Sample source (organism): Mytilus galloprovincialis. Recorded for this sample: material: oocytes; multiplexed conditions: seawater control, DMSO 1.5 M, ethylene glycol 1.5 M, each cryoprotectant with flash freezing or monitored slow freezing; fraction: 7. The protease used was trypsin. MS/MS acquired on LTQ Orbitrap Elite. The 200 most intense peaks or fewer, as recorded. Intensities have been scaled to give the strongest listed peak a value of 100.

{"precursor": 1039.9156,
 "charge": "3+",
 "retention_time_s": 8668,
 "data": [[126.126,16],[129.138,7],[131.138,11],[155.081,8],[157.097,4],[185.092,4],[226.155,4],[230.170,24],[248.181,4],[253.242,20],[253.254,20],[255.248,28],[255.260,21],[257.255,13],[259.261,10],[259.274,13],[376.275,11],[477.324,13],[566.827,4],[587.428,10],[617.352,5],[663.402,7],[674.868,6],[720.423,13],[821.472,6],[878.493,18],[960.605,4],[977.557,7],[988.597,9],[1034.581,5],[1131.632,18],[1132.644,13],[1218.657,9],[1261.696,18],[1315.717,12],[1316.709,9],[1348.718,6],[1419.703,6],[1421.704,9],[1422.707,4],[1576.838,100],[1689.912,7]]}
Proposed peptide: (tmt)-K(tmt)LC(cam)GASGESIDLLPSPGVGTGWTK(tmt) [0.99]
Elemental formula: C130[13C]12H232N31[15N]3O41S
Precursor mass error: +3.2 ppm
From protein: Cadherin domain-containing protein (MGAL_10B071364, A0A8B6GGN1)
Location: 243-266
Taxon: Mytilus galloprovincialis
Observed mass: 3116.725 Da
Stretches of unproven order: L2-A5, S6-G7, I10-D11
What each peak is:
  1576.838 b11
  230.170 cleaved tag
  1131.632 y9
  1261.696 b8
  878.493 y6
  126.126 reporter
  1132.644 y9 M+1
  720.423 y4
  477.324 y2
  1315.717 y11
  131.138 reporter
  376.275 y1
  587.428 b1
  1218.657 y10
  988.597 b5
  1316.709 y11 M+1
  155.081 internal PG
  977.557 y7
  663.402 y3
  1689.912 b12
  129.138 reporter
  1348.718 b9
  821.472 y5
  674.868 b9^2+
  1034.581 y8
  960.605 a5
  566.827 b7^2+
  185.092 internal PS
  157.097 internal GV